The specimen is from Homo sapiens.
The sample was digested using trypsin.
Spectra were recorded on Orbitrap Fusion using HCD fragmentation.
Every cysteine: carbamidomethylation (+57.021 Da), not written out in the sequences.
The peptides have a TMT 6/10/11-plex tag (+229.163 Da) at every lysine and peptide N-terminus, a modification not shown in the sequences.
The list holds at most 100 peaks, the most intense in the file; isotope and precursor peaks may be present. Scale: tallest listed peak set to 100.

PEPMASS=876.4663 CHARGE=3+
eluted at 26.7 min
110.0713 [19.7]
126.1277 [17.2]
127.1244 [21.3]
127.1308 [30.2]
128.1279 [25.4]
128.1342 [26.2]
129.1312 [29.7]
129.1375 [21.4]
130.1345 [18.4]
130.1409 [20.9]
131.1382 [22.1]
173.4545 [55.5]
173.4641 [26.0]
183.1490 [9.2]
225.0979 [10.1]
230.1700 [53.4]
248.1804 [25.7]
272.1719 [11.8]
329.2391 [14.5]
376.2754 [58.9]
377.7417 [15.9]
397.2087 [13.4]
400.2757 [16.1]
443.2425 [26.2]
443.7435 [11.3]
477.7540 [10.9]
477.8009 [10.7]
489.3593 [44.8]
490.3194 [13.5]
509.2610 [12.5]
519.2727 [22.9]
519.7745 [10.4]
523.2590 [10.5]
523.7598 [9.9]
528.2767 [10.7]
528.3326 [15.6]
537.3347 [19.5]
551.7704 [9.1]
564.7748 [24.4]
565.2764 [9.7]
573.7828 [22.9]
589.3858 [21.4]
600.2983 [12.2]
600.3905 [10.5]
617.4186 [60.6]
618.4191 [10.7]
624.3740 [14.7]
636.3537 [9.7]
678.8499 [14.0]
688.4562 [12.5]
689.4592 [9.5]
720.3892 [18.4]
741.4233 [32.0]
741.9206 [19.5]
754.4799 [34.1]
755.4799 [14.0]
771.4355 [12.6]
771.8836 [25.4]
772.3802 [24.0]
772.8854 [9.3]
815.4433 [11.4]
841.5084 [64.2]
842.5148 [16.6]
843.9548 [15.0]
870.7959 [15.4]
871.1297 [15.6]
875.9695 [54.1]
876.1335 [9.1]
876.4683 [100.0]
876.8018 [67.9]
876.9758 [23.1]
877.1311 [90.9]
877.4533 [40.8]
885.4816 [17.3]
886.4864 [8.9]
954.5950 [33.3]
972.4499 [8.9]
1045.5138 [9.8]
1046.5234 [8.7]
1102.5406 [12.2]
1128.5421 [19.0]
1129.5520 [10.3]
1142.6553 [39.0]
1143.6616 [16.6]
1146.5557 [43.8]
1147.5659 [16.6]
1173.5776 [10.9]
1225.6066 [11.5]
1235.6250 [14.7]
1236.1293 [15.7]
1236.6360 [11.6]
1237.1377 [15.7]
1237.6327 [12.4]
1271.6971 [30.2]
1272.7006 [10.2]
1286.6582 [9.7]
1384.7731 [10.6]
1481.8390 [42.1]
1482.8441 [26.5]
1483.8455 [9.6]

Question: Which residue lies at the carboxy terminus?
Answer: Lysine [K].

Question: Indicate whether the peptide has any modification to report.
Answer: No, none.

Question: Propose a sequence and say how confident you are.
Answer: VAHSFNCTPIEGMLSHQLK [0.99]

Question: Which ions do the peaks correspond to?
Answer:
- y1, 376.2754
- y2, 489.3593
- y3, 617.4186
- y4, 754.4799
- y4²⁺, 377.7417
- y5, 841.5084
- y6, 954.5950
- y6²⁺, 477.8009
- y8, 1142.6553
- y9, 1271.6971
- y9²⁺, 636.3537
- y10, 1384.7731
- y11, 1481.8390
- y11²⁺, 741.4233
- b1, 329.2391
- b2, 400.2757
- b3, 537.3347
- b4, 624.3740
- b5, 771.4355
- b6, 885.4816
- b6²⁺, 443.2425
- b7, 1045.5138
- b7²⁺, 523.2590
- b8, 1146.5557
- b8²⁺, 573.7828
- b10²⁺, 678.8499
- b12²⁺, 771.8836
- y3-NH3, 600.3905
- b8-H2O, 1128.5421
- b8-H2O²⁺, 564.7748
- b9-H2O, 1225.6066
- precursor-NH3³⁺, 870.7959
- precursor³⁺, 876.4683
- int. HS, 225.0979
- int. PIEG, 397.2087
- Imm-H, 110.0713
- whole tag, 230.1700
- reporter ion, 126.1277
- reporter ion, 127.1244
- reporter ion, 127.1308
- reporter ion, 128.1279
- reporter ion, 128.1342
- reporter ion, 129.1312
- reporter ion, 129.1375
- reporter ion, 130.1345
- reporter ion, 130.1409
- reporter ion, 131.1382
- b6²⁺ 13C, 443.7435
- b7²⁺ 13C, 523.7598
- b8-H2O²⁺ 13C, 565.2764
- y3 13C, 618.4191
- y11²⁺ 13C, 741.9206
- y4 13C, 755.4799
- b12²⁺ 13C, 772.3802
- b12²⁺ 13C2, 772.8854
- y5 13C, 842.5148
- precursor-NH3³⁺ 13C, 871.1297
- precursor³⁺ 13C, 876.8018
- precursor³⁺ 13C2, 877.1311
- b6 13C, 886.4864
- b7 13C, 1046.5234
- b8-H2O 13C, 1129.5520
- y8 13C, 1143.6616
- b8 13C, 1147.5659
- y9 13C, 1272.7006
- y11 13C, 1482.8441
- y11 13C2, 1483.8455

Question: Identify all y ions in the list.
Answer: y1, y2, y3, y4, y5, y6, y8, y9, y10 and y11.

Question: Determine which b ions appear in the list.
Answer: b1, b2, b3, b4, b5, b6, b7, b8, b10 and b12.

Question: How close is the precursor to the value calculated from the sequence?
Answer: Theoretical m/z 876.4661; mass error +0.2 ppm.

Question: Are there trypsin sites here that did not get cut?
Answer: Missed cleavages: none.